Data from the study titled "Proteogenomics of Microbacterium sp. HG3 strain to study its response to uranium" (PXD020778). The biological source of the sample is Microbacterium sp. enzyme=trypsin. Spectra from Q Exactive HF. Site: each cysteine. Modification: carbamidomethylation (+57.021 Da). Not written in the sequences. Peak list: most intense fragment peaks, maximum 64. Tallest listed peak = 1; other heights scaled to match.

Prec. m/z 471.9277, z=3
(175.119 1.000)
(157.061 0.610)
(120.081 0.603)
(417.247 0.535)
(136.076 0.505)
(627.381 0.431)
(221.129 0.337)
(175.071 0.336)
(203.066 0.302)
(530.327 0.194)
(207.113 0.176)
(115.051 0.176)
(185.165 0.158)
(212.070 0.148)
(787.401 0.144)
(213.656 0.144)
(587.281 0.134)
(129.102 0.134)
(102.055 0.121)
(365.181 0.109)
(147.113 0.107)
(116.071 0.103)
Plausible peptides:
  SDIDRLSPLLER	0.99
Precursor error: -0.8 ppm; Intensity explained: 49%; Backbone bonds with an ion: 6 of 11; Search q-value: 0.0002; Observed mass: 1412.761 Da; Order not shown by the fragments: S1-D2, I3-R5, L6-S7, L10-E11
Fragment assignments:
mz,ion
175.119,y1 +R
417.247,y3 +LE
530.327,y4 +L
627.381,y5 +P
203.066,b2 +SD
587.281,b5 +IDR
787.401,b7 +LS
175.071,a2
102.055,imm(E)